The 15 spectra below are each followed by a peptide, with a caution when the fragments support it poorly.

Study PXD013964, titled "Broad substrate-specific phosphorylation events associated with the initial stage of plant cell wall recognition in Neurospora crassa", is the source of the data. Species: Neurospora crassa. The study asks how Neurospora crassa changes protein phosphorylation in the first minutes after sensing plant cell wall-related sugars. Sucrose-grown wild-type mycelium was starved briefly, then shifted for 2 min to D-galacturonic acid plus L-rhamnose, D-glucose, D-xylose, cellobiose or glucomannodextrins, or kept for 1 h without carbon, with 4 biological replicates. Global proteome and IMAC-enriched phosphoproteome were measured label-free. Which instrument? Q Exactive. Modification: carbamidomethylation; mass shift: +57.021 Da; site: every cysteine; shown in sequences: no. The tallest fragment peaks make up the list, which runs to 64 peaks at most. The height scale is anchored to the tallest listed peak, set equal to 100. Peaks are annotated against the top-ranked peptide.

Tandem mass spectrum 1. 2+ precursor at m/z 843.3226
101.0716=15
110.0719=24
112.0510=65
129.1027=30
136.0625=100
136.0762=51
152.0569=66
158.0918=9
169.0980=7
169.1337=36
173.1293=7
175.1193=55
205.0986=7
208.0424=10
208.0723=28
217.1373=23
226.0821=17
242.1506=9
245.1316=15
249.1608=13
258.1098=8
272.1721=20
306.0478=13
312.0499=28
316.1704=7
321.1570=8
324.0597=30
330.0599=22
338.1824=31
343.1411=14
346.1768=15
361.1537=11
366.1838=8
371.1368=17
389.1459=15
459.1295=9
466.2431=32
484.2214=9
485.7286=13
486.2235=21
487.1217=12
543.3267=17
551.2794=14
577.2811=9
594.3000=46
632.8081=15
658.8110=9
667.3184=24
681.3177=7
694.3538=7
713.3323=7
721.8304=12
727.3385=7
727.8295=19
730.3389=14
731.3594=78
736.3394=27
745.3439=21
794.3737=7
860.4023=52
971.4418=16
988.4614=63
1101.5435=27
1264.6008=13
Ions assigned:
* 731.3594 = y5
* 988.4614 = y7
* 175.1193 = y1
* 860.4023 = y6
* 136.0762 = imm. Y
* 594.3000 = y4
* 466.2431 = y3
* 338.1824 = y2
* 324.0597 = b3-98
* 1101.5435 = y8
* 667.3184 = y10-98^2
* 110.0719 = imm. H
* 486.2235 = y7-17^2
* 971.4418 = y7-17
* 632.8081 = y9^2
* 101.0716 = imm. Q
* 551.2794 = y8^2
* 1264.6008 = y9
* 485.7286 = y7-18^2
* 487.1217 = b4-98
* 242.1506 = int(LQ)
* 158.0918 = y1-17
* 258.1098 = int(QE)
* 321.1570 = y2-17
ID: SS[Phospho]S[Phospho]YLQEHQQYR
Reliability: 0.55
Close rivals: S[Phospho]SS[Phospho]YLQEHQQYR, 0.40
Precursor neutral mass: 1684.631 Da

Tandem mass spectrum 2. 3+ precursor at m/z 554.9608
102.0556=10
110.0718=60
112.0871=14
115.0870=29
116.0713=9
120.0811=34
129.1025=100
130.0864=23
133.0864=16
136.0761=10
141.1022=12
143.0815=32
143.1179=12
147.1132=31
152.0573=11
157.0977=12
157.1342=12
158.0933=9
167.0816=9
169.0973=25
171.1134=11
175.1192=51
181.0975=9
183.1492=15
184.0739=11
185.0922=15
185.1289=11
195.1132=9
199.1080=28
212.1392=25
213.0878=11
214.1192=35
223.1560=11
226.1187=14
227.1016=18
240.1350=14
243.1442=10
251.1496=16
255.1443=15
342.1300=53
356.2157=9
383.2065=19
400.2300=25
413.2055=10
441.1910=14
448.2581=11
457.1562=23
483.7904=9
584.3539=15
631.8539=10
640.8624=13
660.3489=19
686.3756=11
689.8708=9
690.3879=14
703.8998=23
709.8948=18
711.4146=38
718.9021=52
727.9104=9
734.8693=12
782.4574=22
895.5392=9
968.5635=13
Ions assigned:
* 718.9021 = y14-98^2
* 175.1192 = y1
* 400.2300 = y3
* 169.0973 = b2-17
* 383.2065 = y3-17
* 584.3539 = y5
* 690.3879 = y13-98^2
* 112.0871 = imm. R-17
* 968.5635 = y9
* 640.8624 = y12-98^2
* 631.8539 = b13-98^2
* 158.0933 = y1-17
ID: KGVSS[Phospho]RPSSIAIPQR
Reliability: 0.35
Close rivals: KGVS[Phospho]SRPSSIAIPQR, 0.30; KGVSSRPSS[Phospho]IAIPQR, 0.20; KGVSSRPS[Phospho]SIAIPQR, 0.15
Precursor neutral mass: 1661.861 Da

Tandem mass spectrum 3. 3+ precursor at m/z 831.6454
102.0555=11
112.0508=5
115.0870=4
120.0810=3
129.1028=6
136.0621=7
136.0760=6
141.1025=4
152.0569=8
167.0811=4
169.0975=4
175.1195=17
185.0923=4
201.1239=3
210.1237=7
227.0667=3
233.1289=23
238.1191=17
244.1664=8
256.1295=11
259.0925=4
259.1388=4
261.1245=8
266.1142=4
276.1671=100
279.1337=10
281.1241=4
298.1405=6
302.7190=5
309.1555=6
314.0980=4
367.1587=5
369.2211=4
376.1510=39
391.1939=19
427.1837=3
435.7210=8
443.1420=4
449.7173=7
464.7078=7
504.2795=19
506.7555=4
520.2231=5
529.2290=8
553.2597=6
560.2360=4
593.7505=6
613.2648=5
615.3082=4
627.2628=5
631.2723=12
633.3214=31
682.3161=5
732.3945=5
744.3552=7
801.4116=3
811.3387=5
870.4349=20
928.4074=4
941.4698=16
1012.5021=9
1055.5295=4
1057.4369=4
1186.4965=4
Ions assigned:
* 276.1671 = y2
* 376.1510 = b3
* 633.3214 = y5
* 233.1289 = a2
* 504.2795 = y4
* 391.1939 = y3
* 175.1195 = y1
* 238.1191 = int(PSA-18)
* 631.2723 = b6
* 102.0555 = imm. E
* 256.1295 = int(PSA)
* 261.1245 = b2
* 744.3552 = b7
* 136.0760 = imm. Y
* 732.3945 = y6
* 613.2648 = b6-18
* 520.2231 = y9-98^2
* 185.0923 = int(PS)
* 259.0925 = int(EE)
* 167.0811 = int(PS-18)
* 928.4074 = b9-98
* 259.1388 = y2-17
* 615.3082 = y5-18
* 560.2360 = b5
* 1186.4965 = b11-98
* 801.4116 = y7-98
ID: PYDPSALS[Phospho]DEEAAS[Phospho]S[Phospho]VELDTR isolated at M+1
Reliability: 0.99
PTMs: phosphorylation on S8, phosphorylation on S14 and phosphorylation on S15 | Cleavages seen: 11 of 20 | Precursor neutral mass: 2491.914 Da (M+1 peak)

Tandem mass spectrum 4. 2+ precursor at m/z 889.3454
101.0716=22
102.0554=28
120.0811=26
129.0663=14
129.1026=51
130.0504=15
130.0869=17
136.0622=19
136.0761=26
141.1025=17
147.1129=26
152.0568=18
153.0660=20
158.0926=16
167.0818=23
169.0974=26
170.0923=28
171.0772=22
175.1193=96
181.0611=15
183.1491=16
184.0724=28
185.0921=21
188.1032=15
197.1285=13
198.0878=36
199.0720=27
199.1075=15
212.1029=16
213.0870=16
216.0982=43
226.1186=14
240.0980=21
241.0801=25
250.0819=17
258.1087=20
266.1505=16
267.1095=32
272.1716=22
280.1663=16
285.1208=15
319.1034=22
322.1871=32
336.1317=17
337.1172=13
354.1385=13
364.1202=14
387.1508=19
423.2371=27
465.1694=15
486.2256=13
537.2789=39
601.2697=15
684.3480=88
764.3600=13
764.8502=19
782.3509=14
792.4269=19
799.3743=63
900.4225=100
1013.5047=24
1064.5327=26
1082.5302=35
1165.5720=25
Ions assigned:
* 900.4225 = y7
* 175.1193 = y1
* 684.3480 = y5
* 799.3743 = y6
* 216.0982 = b2
* 537.2789 = y4
* 198.0878 = b2-18
* 1082.5302 = y9-98
* 322.1871 = y2
* 199.0720 = b2-17
* 423.2371 = y3
* 120.0811 = imm. F
* 1013.5047 = y8
* 101.0716 = a1
* 158.0926 = y1-17
* 285.1208 = b3-98
* 188.1032 = a2
* 782.3509 = y6-17
ID: QSS[Phospho]NTS[Phospho]LTDFNTFR
Reliability: 0.60
Close rivals: QSSNT[Phospho]S[Phospho]LTDFNTFR, 0.30
Precursor neutral mass: 1776.676 Da

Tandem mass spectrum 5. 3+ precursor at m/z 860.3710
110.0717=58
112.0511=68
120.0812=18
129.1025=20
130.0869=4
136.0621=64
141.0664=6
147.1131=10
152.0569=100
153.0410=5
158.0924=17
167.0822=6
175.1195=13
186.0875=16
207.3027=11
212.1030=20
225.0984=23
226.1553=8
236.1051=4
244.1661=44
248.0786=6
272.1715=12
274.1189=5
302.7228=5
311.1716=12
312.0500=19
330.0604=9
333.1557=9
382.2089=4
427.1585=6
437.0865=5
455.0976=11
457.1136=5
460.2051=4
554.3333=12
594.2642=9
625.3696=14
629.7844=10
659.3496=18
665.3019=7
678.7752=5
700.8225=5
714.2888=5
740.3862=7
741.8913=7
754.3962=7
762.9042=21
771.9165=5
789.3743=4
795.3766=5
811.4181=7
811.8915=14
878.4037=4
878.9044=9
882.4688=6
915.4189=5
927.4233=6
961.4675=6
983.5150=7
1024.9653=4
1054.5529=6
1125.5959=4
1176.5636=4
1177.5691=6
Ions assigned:
* 110.0717 = imm. H
* 244.1661 = y2
* 225.0984 = b2
* 129.1025 = y1-18
* 625.3696 = y6
* 554.3333 = y5
* 311.1716 = int(PNV)
* 147.1131 = y1
* 594.2642 = b6-18
* 226.1553 = y2-18
* 740.3862 = y7
* 983.5150 = y10
* 427.1585 = b4
* 1054.5529 = y11
* 882.4688 = y9
* 714.2888 = b14-98^2
* 678.7752 = b13-98^2
* 382.2089 = int(APNV)
* 130.0869 = y1-17
* 460.2051 = b9-98^2
* 1125.5959 = y12
ID: HSSDKGS[Phospho]THS[Phospho]AQAAATAADAPNVPK
Reliability: 0.55
Close rivals: HSSDKGST[Phospho]HS[Phospho]AQAAATAADAPNVPK, 0.35; HSS[Phospho]DKGSTHS[Phospho]AQAAATAADAPNVPK, 0.05
Precursor neutral mass: 2578.091 Da

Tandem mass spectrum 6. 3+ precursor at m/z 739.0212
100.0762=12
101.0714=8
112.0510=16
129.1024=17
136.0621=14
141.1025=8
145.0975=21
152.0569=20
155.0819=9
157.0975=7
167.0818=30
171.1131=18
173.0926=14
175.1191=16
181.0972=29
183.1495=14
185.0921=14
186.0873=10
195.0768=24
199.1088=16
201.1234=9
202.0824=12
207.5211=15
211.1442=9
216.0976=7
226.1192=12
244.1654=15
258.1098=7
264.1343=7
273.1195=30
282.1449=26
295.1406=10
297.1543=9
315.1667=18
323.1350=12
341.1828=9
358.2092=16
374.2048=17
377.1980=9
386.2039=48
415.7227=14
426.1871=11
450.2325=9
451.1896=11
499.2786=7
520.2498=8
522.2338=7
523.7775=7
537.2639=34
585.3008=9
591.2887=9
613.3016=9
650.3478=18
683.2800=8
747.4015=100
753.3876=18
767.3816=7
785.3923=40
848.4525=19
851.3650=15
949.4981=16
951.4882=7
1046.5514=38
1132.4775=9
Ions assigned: no ion series assigned
ID: unassigned
Precursor neutral mass: 2214.042 Da

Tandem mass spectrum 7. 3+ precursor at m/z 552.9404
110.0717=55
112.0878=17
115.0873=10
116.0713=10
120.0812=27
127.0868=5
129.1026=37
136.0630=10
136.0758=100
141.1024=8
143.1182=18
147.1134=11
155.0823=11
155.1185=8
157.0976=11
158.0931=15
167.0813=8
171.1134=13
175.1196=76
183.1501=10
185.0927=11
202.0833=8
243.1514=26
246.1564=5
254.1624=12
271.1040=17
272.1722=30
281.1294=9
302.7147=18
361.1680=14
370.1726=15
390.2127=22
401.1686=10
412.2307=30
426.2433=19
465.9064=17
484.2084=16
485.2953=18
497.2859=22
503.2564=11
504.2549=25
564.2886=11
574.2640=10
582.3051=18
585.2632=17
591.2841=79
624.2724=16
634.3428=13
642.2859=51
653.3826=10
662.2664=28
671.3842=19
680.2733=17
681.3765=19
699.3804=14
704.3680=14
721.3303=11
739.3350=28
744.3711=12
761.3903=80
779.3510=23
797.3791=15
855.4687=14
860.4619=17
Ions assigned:
* 761.3903 = y8
* 591.2841 = y6
* 175.1196 = y1
* 504.2549 = y5
* 779.3510 = b7-18
* 390.2127 = y4
* 426.2433 = b4-98
* 112.0878 = imm. R-17
* 860.4619 = y9
* 680.2733 = b6-18
* 158.0931 = y1-17
* 699.3804 = b7-98
* 704.3680 = y7
* 855.4687 = b9-98
* 744.3711 = y8-17
* 574.2640 = y6-17
* 246.1564 = y2
ID: RS[Phospho]VTSSVVGLSNGSAR
Reliability: 0.40
Close rivals: RSVT[Phospho]SSVVGLSNGSAR, 0.30; RSVTS[Phospho]SVVGLSNGSAR, 0.20
Precursor neutral mass: 1655.799 Da

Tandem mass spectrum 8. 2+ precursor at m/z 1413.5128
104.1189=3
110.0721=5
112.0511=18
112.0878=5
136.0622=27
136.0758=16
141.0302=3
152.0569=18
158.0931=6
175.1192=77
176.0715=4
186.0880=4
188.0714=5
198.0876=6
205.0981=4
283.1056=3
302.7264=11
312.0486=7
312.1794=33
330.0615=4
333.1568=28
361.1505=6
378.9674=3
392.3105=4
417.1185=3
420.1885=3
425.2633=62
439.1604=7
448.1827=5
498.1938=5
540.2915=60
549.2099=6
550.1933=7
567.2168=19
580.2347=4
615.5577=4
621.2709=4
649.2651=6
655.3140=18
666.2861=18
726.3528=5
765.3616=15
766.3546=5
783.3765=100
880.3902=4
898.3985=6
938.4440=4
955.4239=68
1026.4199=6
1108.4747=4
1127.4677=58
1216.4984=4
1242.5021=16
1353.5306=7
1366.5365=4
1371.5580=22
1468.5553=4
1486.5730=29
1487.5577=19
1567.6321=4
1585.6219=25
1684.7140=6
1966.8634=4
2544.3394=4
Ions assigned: no ion series assigned
ID: no confident match
Precursor neutral mass: 2825.011 Da

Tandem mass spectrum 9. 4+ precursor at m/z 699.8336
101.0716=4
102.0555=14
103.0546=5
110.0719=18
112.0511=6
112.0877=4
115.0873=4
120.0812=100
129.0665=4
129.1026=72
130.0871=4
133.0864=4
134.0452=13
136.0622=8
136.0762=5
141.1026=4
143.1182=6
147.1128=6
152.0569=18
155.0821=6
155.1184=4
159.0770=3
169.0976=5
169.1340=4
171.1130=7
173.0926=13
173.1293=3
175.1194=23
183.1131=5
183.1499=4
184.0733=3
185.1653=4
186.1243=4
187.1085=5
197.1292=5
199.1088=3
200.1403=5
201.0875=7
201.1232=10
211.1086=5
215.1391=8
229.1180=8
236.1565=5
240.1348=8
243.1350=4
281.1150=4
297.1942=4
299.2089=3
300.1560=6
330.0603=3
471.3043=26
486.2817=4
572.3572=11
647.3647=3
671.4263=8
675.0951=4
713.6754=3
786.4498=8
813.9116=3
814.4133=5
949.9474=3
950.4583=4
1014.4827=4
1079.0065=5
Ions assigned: no ion series assigned
ID: not identified
Precursor neutral mass: 2795.305 Da

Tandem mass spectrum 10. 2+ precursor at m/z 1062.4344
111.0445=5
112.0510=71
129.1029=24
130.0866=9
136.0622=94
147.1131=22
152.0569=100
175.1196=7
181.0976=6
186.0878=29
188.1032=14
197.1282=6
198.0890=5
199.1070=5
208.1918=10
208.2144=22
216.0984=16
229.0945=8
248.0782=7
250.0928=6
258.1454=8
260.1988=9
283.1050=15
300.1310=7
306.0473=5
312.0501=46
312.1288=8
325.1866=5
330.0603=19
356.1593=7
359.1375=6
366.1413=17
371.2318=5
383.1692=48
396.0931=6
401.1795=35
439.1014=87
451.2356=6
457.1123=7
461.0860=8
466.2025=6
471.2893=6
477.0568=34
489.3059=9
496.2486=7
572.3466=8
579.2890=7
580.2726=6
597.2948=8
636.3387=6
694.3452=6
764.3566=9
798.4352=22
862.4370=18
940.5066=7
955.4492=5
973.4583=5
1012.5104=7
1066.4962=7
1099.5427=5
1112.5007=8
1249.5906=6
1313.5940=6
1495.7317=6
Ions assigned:
* 383.1692 = b4-18
* 401.1795 = b4
* 186.0878 = b2
* 129.1029 = y1-18
* 798.4352 = y7-64
* 147.1131 = y1
* 862.4370 = y7
* 283.1050 = b3-17
* 489.3059 = y4
* 130.0866 = y1-17
* 260.1988 = y2
* 572.3466 = y5-64
* 597.2948 = b6-98
* 300.1310 = b3
* 496.2486 = b5-18
* 471.2893 = y4-18
* 636.3387 = y5
* 371.2318 = y3-17
ID: ANNTIT[Phospho]PSSS[Phospho]EPEM[Oxidation]TQIK
Reliability: 0.40
Close rivals: ANNTIT[Phospho]PS[Phospho]SSEPEM[Oxidation]TQIK, 0.30; ANNTIT[Phospho]PSS[Phospho]SEPEM[Oxidation]TQIK, 0.25
Precursor neutral mass: 2122.854 Da

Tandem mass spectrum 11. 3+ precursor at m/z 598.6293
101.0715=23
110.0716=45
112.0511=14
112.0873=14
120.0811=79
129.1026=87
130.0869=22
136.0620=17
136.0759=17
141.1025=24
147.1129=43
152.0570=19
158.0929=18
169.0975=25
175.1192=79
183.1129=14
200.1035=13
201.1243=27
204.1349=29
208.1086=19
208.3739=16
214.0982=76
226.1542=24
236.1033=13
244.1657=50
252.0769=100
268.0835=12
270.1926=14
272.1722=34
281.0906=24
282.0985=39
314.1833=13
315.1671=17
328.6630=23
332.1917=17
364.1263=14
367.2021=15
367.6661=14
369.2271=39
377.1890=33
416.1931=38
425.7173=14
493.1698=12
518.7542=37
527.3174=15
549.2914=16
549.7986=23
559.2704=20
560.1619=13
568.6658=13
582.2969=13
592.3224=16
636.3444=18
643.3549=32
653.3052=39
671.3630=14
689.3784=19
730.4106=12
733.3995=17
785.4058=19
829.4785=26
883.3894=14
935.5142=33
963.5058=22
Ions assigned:
* 175.1192 = y1
* 369.2271 = y3
* 416.1931 = y7^2
* 272.1722 = y2
* 377.1890 = b7^2
* 935.5142 = a9
* 328.6630 = b6^2
* 963.5058 = b9
* 559.2704 = b5
* 636.3444 = y6-98
* 158.0929 = y1-17
* 733.3995 = y7-98
* 367.2021 = y7-98^2
* 367.6661 = y6^2
* 112.0873 = imm. R-17
* 425.7173 = b8^2
ID: SPMSRPPPLPPTS[Phospho]PPR
Reliability: 0.90
Close rivals: SPMSRPPPLPPT[Phospho]SPPR, 0.10
PTMs: phosphorylation on S13 | Error: -1.9 ppm | Cleavages seen: 9 of 15 | Precursor neutral mass: 1792.866 Da

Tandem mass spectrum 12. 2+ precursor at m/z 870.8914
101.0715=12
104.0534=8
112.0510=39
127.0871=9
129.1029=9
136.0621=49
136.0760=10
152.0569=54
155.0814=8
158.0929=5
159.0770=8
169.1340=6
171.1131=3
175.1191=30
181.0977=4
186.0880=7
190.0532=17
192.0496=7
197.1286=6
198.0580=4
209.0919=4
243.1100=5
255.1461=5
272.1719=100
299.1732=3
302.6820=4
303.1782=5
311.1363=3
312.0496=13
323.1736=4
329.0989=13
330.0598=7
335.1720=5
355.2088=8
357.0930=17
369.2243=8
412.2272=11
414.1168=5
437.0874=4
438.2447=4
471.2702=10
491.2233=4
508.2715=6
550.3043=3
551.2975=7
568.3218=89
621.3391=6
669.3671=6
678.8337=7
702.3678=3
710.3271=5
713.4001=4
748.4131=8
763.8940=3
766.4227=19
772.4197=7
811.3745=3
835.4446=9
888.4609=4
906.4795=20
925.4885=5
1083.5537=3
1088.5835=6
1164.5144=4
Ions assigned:
* 568.3218 = y5
* 175.1191 = y1
* 906.4795 = y9-98
* 766.4227 = y7
* 101.0715 = imm. Q
* 471.2702 = y4
* 835.4446 = y8-98
* 748.4131 = y7-18
* 551.2975 = y5-17
* 669.3671 = y6
* 303.1782 = y2
* 158.0929 = y1-17
* 243.1100 = int(GQG)
* 171.1131 = b2
* 299.1732 = b3
ID: LGQGT[Phospho]SIAS[Phospho]PTPPAQR
Reliability: 0.55
Close rivals: LGQGTS[Phospho]IAS[Phospho]PTPPAQR, 0.45
Precursor neutral mass: 1739.768 Da

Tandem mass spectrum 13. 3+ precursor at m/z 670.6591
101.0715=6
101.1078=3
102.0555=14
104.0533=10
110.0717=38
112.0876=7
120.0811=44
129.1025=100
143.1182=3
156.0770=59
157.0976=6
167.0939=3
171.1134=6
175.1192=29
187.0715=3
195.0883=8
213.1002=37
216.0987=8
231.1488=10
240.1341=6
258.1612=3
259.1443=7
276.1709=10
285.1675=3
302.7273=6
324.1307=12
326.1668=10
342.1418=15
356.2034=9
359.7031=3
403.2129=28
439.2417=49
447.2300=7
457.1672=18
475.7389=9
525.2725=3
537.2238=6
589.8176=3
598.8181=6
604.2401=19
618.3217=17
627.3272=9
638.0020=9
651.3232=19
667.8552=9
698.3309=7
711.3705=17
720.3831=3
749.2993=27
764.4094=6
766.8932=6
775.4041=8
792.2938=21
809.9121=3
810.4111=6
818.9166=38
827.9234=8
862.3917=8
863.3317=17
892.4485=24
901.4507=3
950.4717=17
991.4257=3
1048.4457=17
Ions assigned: no ion series assigned
ID: none found
Precursor neutral mass: 2008.955 Da

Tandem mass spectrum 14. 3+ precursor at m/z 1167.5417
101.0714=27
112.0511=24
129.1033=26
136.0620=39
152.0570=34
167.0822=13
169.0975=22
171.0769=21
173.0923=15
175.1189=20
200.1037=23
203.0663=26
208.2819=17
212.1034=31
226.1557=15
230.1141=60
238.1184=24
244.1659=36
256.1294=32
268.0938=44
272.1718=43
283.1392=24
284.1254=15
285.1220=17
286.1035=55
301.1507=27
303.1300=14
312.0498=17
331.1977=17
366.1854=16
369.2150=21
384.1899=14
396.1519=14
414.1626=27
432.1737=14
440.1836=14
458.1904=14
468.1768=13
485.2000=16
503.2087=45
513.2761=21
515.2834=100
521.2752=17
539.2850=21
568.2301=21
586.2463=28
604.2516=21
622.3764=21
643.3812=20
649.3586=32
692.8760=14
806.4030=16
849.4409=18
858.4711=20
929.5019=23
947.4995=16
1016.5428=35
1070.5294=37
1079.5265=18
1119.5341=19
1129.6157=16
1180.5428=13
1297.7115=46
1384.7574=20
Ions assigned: no ion series assigned
ID: no confident match
Precursor neutral mass: 3499.603 Da

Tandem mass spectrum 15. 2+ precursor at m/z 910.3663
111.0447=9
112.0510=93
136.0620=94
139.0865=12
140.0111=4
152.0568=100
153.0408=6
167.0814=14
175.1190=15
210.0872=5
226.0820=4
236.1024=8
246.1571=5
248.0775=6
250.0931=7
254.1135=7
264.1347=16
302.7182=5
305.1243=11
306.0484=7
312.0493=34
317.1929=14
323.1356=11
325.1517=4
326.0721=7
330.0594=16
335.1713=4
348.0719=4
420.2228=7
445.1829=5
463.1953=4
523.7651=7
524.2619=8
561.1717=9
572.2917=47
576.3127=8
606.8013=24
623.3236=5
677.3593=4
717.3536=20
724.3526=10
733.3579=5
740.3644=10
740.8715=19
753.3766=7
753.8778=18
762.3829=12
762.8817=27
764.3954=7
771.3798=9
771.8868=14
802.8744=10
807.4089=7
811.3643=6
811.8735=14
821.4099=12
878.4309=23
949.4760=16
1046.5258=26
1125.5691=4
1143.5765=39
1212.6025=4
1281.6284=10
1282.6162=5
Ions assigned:
* 572.2917 = y13^2
* 1143.5765 = y13
* 1046.5258 = y12
* 606.8013 = y14-98^2
* 878.4309 = y10
* 949.4760 = y11
* 175.1190 = y1
* 821.4099 = y9
* 524.2619 = y12^2 iso1
* 576.3127 = y6
* 764.3954 = y8
* 523.7651 = y12^2
* 420.2228 = y4
* 326.0721 = b3
* 246.1571 = y2
* 677.3593 = y7
* 1212.6025 = y14-98
* 325.1517 = b4-98
* 1125.5691 = y13-18
ID: ASS[Phospho]PSS[Phospho]PPAGGSTGVSSAR
Reliability: 0.75
Close rivals: AS[Phospho]SPSS[Phospho]PPAGGSTGVSSAR, 0.20
Precursor neutral mass: 1818.718 Da